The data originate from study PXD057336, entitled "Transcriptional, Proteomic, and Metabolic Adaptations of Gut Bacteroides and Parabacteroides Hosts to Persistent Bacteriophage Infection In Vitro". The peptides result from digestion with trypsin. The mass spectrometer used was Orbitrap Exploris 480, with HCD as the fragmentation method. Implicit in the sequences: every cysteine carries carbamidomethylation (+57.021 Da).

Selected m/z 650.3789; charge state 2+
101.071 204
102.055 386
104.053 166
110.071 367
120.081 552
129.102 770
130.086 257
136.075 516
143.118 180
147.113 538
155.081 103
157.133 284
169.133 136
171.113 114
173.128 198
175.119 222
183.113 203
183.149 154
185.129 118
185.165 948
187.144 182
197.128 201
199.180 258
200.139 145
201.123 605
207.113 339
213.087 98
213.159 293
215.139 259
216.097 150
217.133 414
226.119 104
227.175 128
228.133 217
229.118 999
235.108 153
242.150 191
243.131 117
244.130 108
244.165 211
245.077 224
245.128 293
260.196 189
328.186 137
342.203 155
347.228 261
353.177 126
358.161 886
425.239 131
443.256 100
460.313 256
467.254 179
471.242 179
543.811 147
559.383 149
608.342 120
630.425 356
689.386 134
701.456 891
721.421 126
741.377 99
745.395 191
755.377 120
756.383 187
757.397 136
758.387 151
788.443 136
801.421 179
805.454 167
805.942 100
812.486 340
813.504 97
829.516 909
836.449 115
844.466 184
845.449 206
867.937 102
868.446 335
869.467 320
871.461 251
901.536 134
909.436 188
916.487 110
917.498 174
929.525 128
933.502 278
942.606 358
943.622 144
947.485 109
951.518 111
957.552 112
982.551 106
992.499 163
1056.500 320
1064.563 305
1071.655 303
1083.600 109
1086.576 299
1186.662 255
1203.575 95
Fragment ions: b2+ (229.118), y8+ (829.516), y7+ (701.456), b3+ (358.161), y1-H2O+ (129.102), a2+ (201.123), y1+ (147.113), imm(E) (102.055), y9+ (942.606), y6+ (630.425), y8-NH3+ (812.486), y10+ (1071.655), y3+ (347.228), y1-NH3+ (130.086), y4+ (460.313), y11+ (1186.662), imm(Q) (101.071), AAV internal (242.150), y2+ (260.196), b4+ (471.242), y5+ (559.383), b7+ (741.377)
Candidate: LDELQAAVLSIK
Assignment confidence: 99%
Runners-up: none
Chemical formula: C58H102N14O19 | Precursor error: -1.0 ppm